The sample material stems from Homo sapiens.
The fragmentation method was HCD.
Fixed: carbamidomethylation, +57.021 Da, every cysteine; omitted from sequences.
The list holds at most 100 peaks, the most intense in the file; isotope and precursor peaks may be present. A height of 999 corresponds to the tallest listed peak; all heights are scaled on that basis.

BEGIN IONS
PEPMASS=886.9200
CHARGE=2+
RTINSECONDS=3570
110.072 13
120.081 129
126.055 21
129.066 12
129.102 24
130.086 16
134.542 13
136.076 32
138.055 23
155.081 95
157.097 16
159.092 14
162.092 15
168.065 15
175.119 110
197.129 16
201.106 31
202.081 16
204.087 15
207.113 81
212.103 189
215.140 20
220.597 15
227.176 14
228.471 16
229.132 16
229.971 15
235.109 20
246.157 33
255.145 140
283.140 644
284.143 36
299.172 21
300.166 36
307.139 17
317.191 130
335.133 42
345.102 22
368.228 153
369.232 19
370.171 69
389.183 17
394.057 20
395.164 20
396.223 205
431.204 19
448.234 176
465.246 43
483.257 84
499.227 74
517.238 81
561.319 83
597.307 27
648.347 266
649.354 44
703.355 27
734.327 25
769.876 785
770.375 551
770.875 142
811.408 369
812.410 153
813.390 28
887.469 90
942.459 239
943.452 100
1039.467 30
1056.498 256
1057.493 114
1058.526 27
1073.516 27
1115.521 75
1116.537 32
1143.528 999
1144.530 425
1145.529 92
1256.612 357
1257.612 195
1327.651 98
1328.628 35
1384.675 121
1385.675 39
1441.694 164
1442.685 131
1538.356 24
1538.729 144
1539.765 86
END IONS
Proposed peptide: FSPGGAISNMYSIMAAR
Conf.: very likely
Not ruled out: none
PTMs: none; Elemental formula: C77H121N21O23S2; Observed mass: 1771.825 Da
Assignments: 120.081 immonium F, 129.066 internal GA, 136.076 immonium Y, 155.081 internal PG, 175.119 y1, 202.081 internal SN, 207.113 a2, 212.103 internal PGG, 229.132 y2-NH3, 235.109 b2, 246.157 y2, 283.140 internal PGGA, 284.143 internal PGGA M+1, 299.172 internal GGAI, 300.166 y3-NH3, 317.191 y3, 389.183 b4, 396.223 internal PGGAI, 431.204 y4-NH3, 448.234 y4, 483.257 internal PGGAIS, 499.227 b6-H2O, 517.238 b6, 561.319 y5, 648.347 y6, 649.354 y6 M+1, 769.876 y15²⁺, 770.375 y15²⁺ M+1, 770.875 y15²⁺ M+2, 811.408 y7, 812.410 y7 M+1, 813.390 y16²⁺, 942.459 y8, 1039.467 y9-NH3, 1056.498 y9, 1057.493 y9 M+1, 1143.528 y10, 1144.530 y10 M+1, 1145.529 y10 M+2, 1256.612 y11, 1257.612 y11 M+1, 1327.651 y12, 1384.675 y13, 1385.675 y13 M+1, 1441.694 y14, 1442.685 y14 M+1, 1538.729 y15